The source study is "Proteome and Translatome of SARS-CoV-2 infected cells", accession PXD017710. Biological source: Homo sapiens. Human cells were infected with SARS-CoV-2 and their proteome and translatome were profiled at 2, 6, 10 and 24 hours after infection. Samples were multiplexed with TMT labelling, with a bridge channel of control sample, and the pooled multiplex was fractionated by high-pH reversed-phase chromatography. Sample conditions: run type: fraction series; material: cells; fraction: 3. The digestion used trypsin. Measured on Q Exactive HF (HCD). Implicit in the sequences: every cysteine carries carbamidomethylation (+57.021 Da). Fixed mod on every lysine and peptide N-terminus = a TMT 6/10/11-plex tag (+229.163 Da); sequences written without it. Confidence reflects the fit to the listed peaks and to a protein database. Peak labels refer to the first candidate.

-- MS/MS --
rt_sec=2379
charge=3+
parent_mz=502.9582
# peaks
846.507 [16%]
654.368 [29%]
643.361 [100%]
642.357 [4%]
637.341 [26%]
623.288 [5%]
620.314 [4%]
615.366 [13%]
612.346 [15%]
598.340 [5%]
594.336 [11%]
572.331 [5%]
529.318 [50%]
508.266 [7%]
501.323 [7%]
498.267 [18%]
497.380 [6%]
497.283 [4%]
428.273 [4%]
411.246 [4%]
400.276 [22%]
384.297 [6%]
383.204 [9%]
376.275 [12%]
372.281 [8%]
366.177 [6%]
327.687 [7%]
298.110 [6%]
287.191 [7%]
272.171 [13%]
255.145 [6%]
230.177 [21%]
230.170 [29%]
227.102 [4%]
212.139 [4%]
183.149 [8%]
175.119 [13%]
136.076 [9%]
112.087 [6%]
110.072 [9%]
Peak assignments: 175.119 = y1+ +R | 272.171 = y2+ +P | 428.273 = y3+ +R | 654.368 = y5+ +PE | 327.687 = y5++ | 287.191 = b1+ +G | 400.276 = b2+ +L | 529.318 = b3+ +E | 643.361 = b4+ +N | 255.145 = y2-NH3+ | 411.246 = y3-NH3+ | 637.341 = y5-NH3+ | 372.281 = a2+ | 501.323 = a3+ | 615.366 = a4+ | 497.283 = precursor-NH3+++ | 227.102 = int. PE | 383.204 = int. PER | 112.087 = R-NH3 immonium | 230.170 = intact tag
Putative IDs:
  GLENPLPERPR - very high, 99%
Modified residues: only the fixed ones
Elemental formula: C63[13C]4H112N19[15N]O19
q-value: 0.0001
Taxon: Homo sapiens
Measured neutral mass: 1505.853 Da
Residues the ladder does not order: P5-L6, P7-E8